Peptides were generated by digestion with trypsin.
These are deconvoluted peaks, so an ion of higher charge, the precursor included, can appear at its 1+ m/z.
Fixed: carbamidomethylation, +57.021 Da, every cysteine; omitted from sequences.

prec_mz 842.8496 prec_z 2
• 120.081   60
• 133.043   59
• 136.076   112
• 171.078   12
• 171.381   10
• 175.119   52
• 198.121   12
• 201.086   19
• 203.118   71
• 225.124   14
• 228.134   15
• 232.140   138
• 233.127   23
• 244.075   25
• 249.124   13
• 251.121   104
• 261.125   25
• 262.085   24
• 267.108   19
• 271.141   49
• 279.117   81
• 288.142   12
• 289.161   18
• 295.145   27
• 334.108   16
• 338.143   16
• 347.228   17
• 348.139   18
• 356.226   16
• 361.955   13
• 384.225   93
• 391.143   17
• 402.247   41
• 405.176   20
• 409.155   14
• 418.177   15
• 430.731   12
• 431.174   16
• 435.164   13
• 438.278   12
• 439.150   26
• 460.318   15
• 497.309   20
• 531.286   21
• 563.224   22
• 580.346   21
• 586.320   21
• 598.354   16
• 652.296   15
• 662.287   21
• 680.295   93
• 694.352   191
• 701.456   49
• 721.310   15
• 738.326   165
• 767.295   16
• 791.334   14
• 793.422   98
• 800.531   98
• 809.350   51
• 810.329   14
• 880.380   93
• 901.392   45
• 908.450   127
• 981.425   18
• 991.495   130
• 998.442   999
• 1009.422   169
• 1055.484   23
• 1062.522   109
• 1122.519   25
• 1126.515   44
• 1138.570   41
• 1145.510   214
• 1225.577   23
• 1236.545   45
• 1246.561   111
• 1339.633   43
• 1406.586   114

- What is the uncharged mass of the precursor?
  The calculation (m/z − 1.00728) × 2 returns 1683.685 Da.

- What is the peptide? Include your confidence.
  1) FMCTFPYPYMN(+0.98)GR: 0.95

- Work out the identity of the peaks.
  120.081 imm(F) | 133.043 imm(C(cam)) | 136.076 imm(Y) | 175.119 y1 | 232.140 y2 | 233.127 PY-CO internal | 244.075 CT-H2O internal | 249.124 TF internal | 251.121 a2 | 261.125 PY internal | 262.085 CT internal | 279.117 b2 | 391.143 CTF-H2O internal | 409.155 CTF internal | 439.150 b3 | 738.326 y6 | 901.392 y7 | 981.425 y8-NH3 | 998.442 y8 | 1145.510 y9 | 1246.561 y10 | 1406.586 y11

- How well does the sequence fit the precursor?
  Compared with the calculated m/z (842.8515), the error amounts to -2.2 ppm.

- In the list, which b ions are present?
  b2 and b3.